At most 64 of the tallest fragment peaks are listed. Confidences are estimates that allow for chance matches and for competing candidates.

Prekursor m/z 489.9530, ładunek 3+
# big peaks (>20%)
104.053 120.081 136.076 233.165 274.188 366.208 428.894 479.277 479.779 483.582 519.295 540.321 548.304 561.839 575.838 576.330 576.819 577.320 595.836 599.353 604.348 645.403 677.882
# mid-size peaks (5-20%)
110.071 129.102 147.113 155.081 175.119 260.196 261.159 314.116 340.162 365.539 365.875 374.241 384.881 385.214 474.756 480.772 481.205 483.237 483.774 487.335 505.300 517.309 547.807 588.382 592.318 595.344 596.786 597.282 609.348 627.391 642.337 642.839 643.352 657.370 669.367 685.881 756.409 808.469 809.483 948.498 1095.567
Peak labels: 147.113 y1; 260.196 y2; 374.241 y3; 599.353 y5; 809.483 y7; 540.321 y9^2+; 604.348 y10^2+; 677.882 y11^2+; 261.159 b2; 756.409 b6; 483.774 b8^2+; 547.807 b9^2+; 129.102 y1-H2O; 669.367 y11-NH3^2+; 642.337 b5-NH3; 595.836 b10-H2O^2+; 233.165 a2; 340.162 int. PQN; 120.081 imm. F
Top hit: LFQNRPLPQNIK 0.99
Modified residues: none | Molecular formula: C67H110N20O17 | Calculated monoisotopic mass: 1466.8358 Da | Precursor error: +0.9 ppm | Cleavages seen: 10 of 11 | From protein: DUF3472 domain-containing protein (Amuc_1603, B2ULN6) | Residues: 266-277 | Precursor neutral mass: 1466.837 Da | Order taken from the database: N4-R5
Probably co-isolated: RIEARPTAAALYGTALRK (4+, m/z 490.29): 487.335 y4; 588.382 y5; 645.403 y6; 808.469 y7

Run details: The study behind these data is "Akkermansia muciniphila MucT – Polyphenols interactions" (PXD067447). The sample was obtained from Akkermansia muciniphila ATCC BAA-835. Recorded for this sample: strain: MucT (ATCC BAA-835); material: cells; medium: basal medium; treatment: vehicle control; time: 21 h. The digesting enzyme was trypsin. Mass spectrometer Orbitrap Exploris 480, fragmentation HCD.